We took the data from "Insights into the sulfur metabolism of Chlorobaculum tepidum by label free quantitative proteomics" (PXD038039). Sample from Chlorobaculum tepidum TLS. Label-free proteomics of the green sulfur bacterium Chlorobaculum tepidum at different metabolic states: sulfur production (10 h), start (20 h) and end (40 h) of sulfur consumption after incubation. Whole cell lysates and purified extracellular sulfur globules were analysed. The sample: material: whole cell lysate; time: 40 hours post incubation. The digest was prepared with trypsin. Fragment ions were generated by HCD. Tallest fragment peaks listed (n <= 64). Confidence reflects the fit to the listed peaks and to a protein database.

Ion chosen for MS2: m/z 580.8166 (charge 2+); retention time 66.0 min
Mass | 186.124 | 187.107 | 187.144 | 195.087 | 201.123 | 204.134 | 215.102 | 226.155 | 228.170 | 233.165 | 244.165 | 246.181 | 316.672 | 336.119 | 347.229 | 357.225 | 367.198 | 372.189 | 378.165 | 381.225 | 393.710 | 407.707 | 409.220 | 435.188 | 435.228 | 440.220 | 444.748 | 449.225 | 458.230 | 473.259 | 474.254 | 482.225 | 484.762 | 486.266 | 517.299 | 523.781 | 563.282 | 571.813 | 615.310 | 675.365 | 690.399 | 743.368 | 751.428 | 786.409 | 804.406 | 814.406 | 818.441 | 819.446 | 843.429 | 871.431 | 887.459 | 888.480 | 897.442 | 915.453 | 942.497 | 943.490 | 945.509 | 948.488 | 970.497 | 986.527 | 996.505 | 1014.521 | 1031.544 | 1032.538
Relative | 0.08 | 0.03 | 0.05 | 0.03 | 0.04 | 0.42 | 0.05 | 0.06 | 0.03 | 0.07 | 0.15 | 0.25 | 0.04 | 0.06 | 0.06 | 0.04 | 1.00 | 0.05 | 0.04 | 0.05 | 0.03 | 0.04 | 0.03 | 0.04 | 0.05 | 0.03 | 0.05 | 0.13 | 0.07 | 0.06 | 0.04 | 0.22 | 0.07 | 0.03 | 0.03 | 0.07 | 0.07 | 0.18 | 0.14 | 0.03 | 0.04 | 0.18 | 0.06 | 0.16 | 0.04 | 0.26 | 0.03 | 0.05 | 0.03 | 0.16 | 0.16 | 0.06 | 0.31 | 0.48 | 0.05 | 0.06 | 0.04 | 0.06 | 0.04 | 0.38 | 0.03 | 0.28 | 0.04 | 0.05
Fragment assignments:
246.181 y_2 +VK
347.229 y_3 +T
675.365 y_6 +EQA
804.406 y_7 +E
201.123 b_2 +SL
357.225 b_3 +R
486.266 b_4 +E
615.310 b_5 +E
743.368 b_6 +Q
372.189 b_6 2+
814.406 b_7 +A
407.707 b_7 2+
915.453 b_8 +T
458.230 b_8 2+
1014.521 b_9 +V
228.170 y_2-H2O
942.497 y_8-H2O
943.490 y_8-NH3
897.442 b_8-H2O
449.225 b_8-H2O 2+
996.505 b_9-H2O
786.409 a_7
887.459 a_8
986.527 a_9
571.813 p-H2O 2+
Possible identities:
1. SLREEQATVK: confident
Modifications: none
Elemental formula: C48H85N15O18
Explained intensity: 49%
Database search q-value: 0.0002
From protein: Probable chaperone protein ClpB 1 (clpB1, Q8KG79)
Position in protein: 19-28
Organism: Chlorobaculum tepidum
Measured neutral mass: 1159.619 Da
Termini: one end was not made by the enzyme